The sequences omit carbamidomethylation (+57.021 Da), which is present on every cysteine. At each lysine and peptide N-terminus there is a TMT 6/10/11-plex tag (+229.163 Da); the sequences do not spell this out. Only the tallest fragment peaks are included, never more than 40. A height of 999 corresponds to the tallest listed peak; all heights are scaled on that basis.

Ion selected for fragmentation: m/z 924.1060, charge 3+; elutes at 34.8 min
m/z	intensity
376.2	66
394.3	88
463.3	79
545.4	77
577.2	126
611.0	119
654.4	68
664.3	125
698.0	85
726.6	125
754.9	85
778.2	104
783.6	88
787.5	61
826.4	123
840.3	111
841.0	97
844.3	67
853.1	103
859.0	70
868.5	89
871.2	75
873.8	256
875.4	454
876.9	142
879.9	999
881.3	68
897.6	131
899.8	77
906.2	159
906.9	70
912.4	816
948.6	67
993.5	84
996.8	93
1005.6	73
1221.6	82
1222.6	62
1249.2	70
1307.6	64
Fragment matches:
- y1, 376.2
- y2, 463.3
- y3, 577.2
- y4, 664.3
- y5, 778.2
- y7, 993.5
- y10, 1221.6
- b16^2, 996.8
- y6-17, 875.4
- b3-98, 787.5
- b3-17, 868.5
- b3-98^2, 394.3
- b4-98, 844.3
- b7-98^2, 545.4
- b9-98, 1307.6
- b9-98^2, 654.4
- b10-98^2, 698.0
- b12-98^2, 754.9
- b14-98^2, 840.3
- b8-98^2 or y10^2, 611.0
- b11-98^2 or y13^2, 726.6
- b13-98^2 or y14-18^2, 783.6
- y17-18^2 or y17-17^2, 906.2
- y10 isotope, 1222.6
Rank 1: KMS[Phospho]GGSTMSSGGGNTNNSNSK [low, 55%]; KMSGGS[Phospho]TMSSGGGNTNNSNSK [very low, 25%]; KMSGGST[Phospho]MSSGGGNTNNSNSK [very low, 10%]; KMSGGSTMS[Phospho]SGGGNTNNSNSK [very low, 5%]
Same sequence; the site is what is uncertain.
From protein: LIM domain-binding protein 1 (LDB1, Q86U70) | Residues: 300-320 | Species: Homo sapiens | Neutral mass: 2769.296 Da

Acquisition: The sample material stems from Homo sapiens. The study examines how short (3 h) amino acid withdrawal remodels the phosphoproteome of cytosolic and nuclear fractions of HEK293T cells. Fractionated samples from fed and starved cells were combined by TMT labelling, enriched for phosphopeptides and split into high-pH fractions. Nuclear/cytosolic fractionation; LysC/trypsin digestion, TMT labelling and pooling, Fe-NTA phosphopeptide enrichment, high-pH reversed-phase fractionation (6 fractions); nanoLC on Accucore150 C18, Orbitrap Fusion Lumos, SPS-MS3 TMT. Sample conditions: strain: HEK293T; material: cells; extract: phosphopeptide enrichment (Fe-NTA); fraction: 1. Enzymatic digestion was performed using trypsin. Recorded with CID fragmentation (instrument: Orbitrap Fusion Lumos). Fragment tolerance: 0.5 m/z.